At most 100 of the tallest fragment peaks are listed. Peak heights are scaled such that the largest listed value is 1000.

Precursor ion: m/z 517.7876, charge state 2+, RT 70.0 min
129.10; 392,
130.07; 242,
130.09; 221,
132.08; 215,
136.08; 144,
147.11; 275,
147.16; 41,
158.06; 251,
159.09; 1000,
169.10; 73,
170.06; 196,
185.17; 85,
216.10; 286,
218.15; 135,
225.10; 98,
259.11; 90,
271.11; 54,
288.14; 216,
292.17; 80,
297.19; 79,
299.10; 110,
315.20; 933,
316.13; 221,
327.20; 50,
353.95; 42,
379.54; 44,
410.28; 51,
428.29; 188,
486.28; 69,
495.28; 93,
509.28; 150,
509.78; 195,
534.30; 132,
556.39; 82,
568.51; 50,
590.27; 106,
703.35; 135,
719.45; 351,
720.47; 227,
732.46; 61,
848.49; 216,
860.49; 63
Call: WEYKLPAK (near certain)
Mods: none; Molecular formula: C51H75N11O12; Theoretical neutral mass: 1033.5597 Da; Precursor mass error: +0.9 ppm; Backbone bonds with an ion: 7 of 7; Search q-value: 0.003; Protein match: TEP1-F (RvY_13322, A0A1D1VMF5); Protein positions: 1230-1237; Species: Ramazzottius varieornatus; Termini: one end was not made by the enzyme
Assigned peaks:
129.10  y1-H2O
130.09  y1-NH3
136.08  immonium Y
147.11  y1
159.09  immonium W
169.10  PA internal
218.15  y2
288.14  a2
292.17  YK internal
297.19  y3-H2O
315.20  y3
316.13  b2
428.29  y4
509.28  precursor-NH3^2+
534.30  EYKL internal
556.39  y5
590.27  b4-NH3
703.35  b5-NH3
719.45  y6
848.49  y7

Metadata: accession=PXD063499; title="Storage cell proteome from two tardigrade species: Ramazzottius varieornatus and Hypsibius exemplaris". The study covers Ramazzottius varieornatus and Hypsibius exemplaris. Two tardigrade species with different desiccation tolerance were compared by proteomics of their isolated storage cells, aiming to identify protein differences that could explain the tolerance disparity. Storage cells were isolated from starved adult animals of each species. Sample details: material: storage cells; treatment: starved 48 h. Peptides were generated by digestion with trypsin. Acquisition details: instrument Orbitrap Exploris 480, fragmentation HCD.